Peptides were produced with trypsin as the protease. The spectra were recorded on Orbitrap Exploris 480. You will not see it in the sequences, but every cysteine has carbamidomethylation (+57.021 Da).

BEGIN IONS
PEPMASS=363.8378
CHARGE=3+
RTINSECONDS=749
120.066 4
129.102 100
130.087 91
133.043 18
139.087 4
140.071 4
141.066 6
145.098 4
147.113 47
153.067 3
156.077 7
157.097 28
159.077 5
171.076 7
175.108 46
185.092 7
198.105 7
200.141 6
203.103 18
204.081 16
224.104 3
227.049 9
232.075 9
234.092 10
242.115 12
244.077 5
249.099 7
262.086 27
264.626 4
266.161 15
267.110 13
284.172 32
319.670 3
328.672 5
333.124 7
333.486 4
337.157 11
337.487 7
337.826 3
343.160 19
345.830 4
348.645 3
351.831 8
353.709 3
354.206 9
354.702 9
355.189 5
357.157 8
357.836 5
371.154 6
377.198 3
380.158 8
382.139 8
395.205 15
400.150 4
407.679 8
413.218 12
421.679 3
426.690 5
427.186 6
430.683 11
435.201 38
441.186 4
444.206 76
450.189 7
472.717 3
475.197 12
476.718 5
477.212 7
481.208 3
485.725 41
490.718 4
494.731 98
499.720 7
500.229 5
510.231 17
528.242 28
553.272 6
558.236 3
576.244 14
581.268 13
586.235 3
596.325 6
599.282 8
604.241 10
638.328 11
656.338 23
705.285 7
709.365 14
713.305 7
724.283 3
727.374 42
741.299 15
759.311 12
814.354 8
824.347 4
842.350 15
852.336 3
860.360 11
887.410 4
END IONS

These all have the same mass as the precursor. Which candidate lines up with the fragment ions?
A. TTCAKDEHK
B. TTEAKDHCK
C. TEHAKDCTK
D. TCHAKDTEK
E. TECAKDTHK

The answer is A, TTCAKDEHK. The number of matched b and y ions is 12 for A, 5 for B, 4 for C, 8 for D and 4 for E.

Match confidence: 99%
Identified fragments: 129.102 = y1-H2O; 130.087 = y1-NH3; 133.043 = immonium C(cam); 147.113 = y1; 175.108 = a2; 185.092 = b2-H2O; 198.105 = y3-H2O++; 200.141 = internal-AK; 203.103 = b2; 204.081 = internal-CA-CO; 232.075 = internal-CA; 234.092 = internal-TC-CO; 244.077 = internal-TC-H2O; 249.099 = internal-EH-H2O; 262.086 = internal-TC; 264.626 = y4++; 266.161 = y2-H2O; 267.110 = internal-EH; 284.172 = y2; 319.670 = y5-H2O++; 328.672 = y5++; 333.124 = internal-TCA; 355.189 = y6-H2O++; 357.836 = p-H2O+++; 382.139 = internal-DEH; 395.205 = y3-H2O; 413.218 = y3; 435.201 = y7-H2O++; 444.206 = y7++; 475.197 = internal-CAKD; 485.725 = y8-H2O++; 494.731 = y8++; 510.231 = y4-H2O; 528.242 = y4; 638.328 = y5-H2O; 656.338 = y5; 709.365 = y6-H2O; 727.374 = y6; 887.410 = y7